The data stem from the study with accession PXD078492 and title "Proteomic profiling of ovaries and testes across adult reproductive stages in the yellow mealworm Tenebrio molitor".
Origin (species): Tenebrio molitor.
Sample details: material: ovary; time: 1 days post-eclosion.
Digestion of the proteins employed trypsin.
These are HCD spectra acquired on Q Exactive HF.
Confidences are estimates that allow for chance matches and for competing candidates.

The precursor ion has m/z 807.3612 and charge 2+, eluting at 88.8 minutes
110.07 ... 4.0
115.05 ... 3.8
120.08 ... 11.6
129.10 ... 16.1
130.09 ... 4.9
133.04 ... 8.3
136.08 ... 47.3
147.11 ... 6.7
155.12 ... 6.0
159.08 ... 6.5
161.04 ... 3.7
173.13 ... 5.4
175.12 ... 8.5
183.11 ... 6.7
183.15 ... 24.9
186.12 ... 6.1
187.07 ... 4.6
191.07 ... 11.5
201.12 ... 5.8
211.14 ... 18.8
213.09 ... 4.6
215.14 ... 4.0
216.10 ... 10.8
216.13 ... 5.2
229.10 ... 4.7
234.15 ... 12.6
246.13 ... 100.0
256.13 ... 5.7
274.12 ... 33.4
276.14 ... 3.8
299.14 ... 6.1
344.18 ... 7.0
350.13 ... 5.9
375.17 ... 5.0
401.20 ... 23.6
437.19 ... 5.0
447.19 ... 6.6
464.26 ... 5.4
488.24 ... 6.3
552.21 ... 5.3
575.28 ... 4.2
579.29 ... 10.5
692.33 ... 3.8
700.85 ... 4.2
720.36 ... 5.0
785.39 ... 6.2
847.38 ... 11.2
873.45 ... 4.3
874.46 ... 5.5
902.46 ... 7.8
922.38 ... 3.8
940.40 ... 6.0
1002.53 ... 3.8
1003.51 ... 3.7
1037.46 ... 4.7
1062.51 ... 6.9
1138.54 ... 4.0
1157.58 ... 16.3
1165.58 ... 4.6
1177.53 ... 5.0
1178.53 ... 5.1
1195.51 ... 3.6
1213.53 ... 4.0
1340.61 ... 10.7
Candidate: C(cam)IYDSKPDFSPID(cam)
Confidence in the match: 0.90
Molecular formula: C71H104N16O25S
Monoisotopic mass: 1612.7079 Da
Error: -0.0 ppm
Matched intensity: 59%
Cleavages seen: 6 of 12
Precursor neutral mass: 1612.708 Da
Peak annotations: 120.08 [imm F] | 133.04 [a1] | 136.08 [imm Y] | 183.15 [PI-CO internal] | 191.07 [y1] | 211.14 [PI internal] | 213.09 [PD internal] | 216.13 [SK internal] | 246.13 [a2] | 274.12 [b2] | 350.13 [DFS internal] | 375.17 [b6-H2O^2] | 401.20 [y3] | 437.19 [b3] | 447.19 [PDFS internal] | 552.21 [b4] | 847.38 [y7] | 1062.51 [y9] | 1177.53 [y10] | 1178.53 [y10 iso1] | 1195.51 [b10-H2O] | 1213.53 [b10] | 1340.61 [y11]